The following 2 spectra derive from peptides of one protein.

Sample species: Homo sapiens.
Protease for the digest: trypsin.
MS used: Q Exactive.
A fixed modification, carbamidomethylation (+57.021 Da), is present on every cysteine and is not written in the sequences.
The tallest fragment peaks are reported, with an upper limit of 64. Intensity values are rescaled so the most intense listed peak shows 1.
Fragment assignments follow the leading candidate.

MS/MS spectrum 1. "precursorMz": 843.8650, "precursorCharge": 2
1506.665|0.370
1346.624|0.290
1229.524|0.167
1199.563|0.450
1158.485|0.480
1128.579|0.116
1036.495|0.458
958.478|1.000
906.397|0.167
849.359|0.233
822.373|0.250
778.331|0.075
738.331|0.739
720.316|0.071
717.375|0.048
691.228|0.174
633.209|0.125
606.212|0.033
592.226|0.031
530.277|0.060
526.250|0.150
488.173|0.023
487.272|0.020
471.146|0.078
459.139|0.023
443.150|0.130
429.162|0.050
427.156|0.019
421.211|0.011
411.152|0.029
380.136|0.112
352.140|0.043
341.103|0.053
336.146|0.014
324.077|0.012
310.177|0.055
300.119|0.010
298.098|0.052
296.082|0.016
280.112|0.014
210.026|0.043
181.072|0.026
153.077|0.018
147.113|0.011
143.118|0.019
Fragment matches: y(1) 147.11, a(1) 153.08, b(1) 181.07, internal PDS 300.12, y(2) 310.18, b(2) 341.10, y(3)-H2O 421.21, internal PDSE 429.16, b(3) 488.17, y(4) 526.25, internal PDSEY 592.23, y(6)-H2O 720.32, y(6) 738.33, y(7)-NH3 849.36, y(9) 1036.50, y(10) 1199.56, y(11) 1346.62, y(12) 1506.67
Top hit: (carb)-HCFYGLQPDSEYK [0.90]

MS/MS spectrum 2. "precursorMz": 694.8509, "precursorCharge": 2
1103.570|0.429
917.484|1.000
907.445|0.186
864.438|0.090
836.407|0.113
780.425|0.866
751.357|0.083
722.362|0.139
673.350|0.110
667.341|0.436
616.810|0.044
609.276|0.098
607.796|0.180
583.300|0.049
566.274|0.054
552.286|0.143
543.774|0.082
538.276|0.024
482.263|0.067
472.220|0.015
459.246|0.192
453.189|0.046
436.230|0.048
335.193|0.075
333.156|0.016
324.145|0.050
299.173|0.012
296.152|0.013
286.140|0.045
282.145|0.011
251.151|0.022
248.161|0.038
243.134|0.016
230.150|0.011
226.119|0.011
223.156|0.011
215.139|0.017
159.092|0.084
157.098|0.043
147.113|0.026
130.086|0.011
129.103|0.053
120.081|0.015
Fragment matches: imm F 120.08, a(1) 129.10, y(1)-NH3 130.09, y(1) 147.11, b(1) 157.10, imm W 159.09, internal HL-CO 223.16, y(2)-H2O 230.15, y(2) 248.16, internal HL 251.15, b(2) 286.14, internal WH-CO 296.15, internal LNA 299.17, internal WH 324.15, internal NAF 333.16, y(3) 335.19, internal HLNA 436.23, internal EWH 453.19, y(8)^2 459.25, b(3) 472.22, y(4) 482.26, y(9)-NH3^2 543.77, y(9)^2 552.29, internal EWHL 566.27, y(10)-H2O^2 607.80, b(4) 609.28, y(10)^2 616.81, y(6) 667.34, b(5) 722.36, y(7) 780.43, b(6) 836.41, b(7) 907.45, y(8) 917.48, y(9) 1103.57
Top hit: (carb)-IEWHLNAFSTK [0.85]

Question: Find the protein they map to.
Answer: Collagen alpha-1(XIV) chain (COL14A1, Q05707).